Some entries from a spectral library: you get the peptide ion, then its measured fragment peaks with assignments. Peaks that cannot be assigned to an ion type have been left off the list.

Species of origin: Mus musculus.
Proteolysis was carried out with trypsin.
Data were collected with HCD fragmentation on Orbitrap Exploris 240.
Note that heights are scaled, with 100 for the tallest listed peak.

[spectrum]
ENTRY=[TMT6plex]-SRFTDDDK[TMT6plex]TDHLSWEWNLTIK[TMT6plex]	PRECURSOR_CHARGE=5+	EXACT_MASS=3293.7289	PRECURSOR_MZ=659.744
mz | Height | assignment
--- | --- | ---
110.070 | 23.6 | immonium H
159.089 | 92.4 | immonium W
187.141 | 9.3 | internal-LT-CO
215.135 | 7.7 | internal-LT
230.166 | 31.7 | whole tag
376.270 | 100.0 | y1
418.721 | 18.5 | b5++
476.234 | 6.9 | b6++
489.352 | 88.7 | y2
533.745 | 12.0 | b7++
547.274 | 87.6 | b10+++
590.398 | 85.1 | y3
592.959 | 71.2 | b11+++
630.654 | 27.9 | b12+++
703.482 | 24.1 | y4
721.685 | 7.0 | b14+++
722.021 | 12.7 | b14+++ iso1
764.703 | 40.7 | b15+++
811.890 | 6.0 | b10-NH3++
817.520 | 9.6 | y5
820.405 | 44.6 | b10++
836.430 | 7.5 | b5
864.742 | 9.4 | b17+++
888.936 | 13.4 | b11++
979.985 | 6.2 | b13-H2O++
1066.485 | 7.4 | b7
Conf.: 99%

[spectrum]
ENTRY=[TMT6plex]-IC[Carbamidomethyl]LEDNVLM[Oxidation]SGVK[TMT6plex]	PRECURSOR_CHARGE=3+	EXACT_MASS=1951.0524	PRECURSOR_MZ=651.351
mz | Height | assignment
--- | --- | ---
207.076 | 2.3 | internal-M[Oxidation]S-CO
214.115 | 17.8 | internal-NV
230.074 | 5.8 | internal-DN
230.166 | 23.6 | whole tag
235.071 | 5.5 | internal-M[Oxidation]S
315.254 | 3.8 | a1
343.249 | 10.4 | b1
376.270 | 48.3 | y1
475.282 | 2.4 | a2
475.337 | 15.3 | y2
503.277 | 28.6 | b2
532.357 | 33.7 | y3
537.270 | 9.6 | y12+++
588.365 | 7.2 | a3
601.377 | 5.7 | y4-H2O
616.359 | 31.2 | b3
619.388 | 64.0 | y4
702.422 | 40.6 | y5-CH4SO
717.404 | 3.7 | a4
745.398 | 28.6 | b4
748.407 | 2.4 | y5-H2O
766.419 | 15.5 | y5
815.505 | 16.8 | y6-CH4SO
860.424 | 64.7 | b5
879.502 | 3.9 | y6
946.469 | 11.9 | a6
956.453 | 3.1 | b6-H2O
957.441 | 4.1 | b6-NH3
974.464 | 100.0 | b6
1045.537 | 10.5 | a7
1056.507 | 2.2 | b7-NH3
1073.531 | 26.8 | b7
1186.614 | 4.2 | b8
Conf.: 99%